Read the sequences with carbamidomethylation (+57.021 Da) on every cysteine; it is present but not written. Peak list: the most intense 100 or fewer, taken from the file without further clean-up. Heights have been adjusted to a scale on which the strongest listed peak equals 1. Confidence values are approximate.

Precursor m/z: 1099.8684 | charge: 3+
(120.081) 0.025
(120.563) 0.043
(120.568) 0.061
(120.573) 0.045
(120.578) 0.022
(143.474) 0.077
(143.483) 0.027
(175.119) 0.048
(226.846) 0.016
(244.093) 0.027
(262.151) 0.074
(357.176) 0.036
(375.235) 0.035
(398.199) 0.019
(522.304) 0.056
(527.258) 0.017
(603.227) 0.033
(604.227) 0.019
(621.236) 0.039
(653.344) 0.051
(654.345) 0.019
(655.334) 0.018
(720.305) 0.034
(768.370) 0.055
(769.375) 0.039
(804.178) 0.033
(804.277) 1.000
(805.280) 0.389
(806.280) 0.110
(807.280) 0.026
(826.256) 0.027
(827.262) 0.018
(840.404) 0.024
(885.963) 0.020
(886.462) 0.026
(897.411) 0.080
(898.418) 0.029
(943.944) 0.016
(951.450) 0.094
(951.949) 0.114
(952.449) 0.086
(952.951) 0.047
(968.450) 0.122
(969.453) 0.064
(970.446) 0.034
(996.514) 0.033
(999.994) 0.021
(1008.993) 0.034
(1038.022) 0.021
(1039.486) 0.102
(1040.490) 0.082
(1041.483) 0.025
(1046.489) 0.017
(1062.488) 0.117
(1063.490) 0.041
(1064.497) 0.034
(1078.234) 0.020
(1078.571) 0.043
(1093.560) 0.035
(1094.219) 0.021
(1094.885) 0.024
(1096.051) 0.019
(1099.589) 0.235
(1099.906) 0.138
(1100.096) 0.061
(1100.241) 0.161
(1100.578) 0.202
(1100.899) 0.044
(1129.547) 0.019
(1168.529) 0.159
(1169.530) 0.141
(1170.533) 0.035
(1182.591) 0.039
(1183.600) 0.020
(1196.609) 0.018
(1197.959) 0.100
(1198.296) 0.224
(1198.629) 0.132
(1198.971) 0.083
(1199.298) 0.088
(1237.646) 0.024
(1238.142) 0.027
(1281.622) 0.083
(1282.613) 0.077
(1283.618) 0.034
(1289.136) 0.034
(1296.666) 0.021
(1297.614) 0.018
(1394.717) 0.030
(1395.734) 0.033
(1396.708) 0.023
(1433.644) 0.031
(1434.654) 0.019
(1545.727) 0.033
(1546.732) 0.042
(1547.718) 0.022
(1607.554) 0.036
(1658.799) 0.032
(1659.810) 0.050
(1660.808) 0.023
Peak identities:
| m/z | ion |
|---|---|
| 175.119 | y1 +R |
| 262.151 | y2 +S |
| 375.235 | y3 +I |
| 522.304 | y4 +F |
| 653.344 | y5 +M |
| 768.370 | y6 +D |
| 897.411 | y7 +E |
| 968.450 | y8 +A |
| 1039.486 | y9 +A |
| 1168.529 | y10 +E |
| 1281.622 | y11 +I |
| 1008.993 | b17 2+ |
| 1046.489 | b8-H2O |
| 943.944 | b16-NH3 2+ |
| 999.994 | b17-H2O 2+ |
| 357.176 | int LNE |
| 120.081 | F immonium |
| 654.345 | y5 isotope |
| 769.375 | y6 isotope |
| 898.418 | y7 isotope |
| 969.453 | y8 isotope |
| 1040.490 | y9 isotope |
| 1169.530 | y10 isotope |
| 1170.533 | y10 2nd isotope |
Ranking:
1. [Dimethyl]-SM[Oxidation]CSLVWRPSADILNELIEAAEDMFISR (outside chance, 35%)
Measured neutral mass: 3296.583 Da

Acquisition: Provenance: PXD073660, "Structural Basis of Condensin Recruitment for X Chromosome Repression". Organism of origin: Caenorhabditis elegans. Recorded for this sample: treatment: BS3 cross-linking; dose: 0.5 mM BS3; extract: in-gel trypsin digest of cross-linked bands. Cleavage enzyme: trypsin. The data come from Orbitrap Ascend.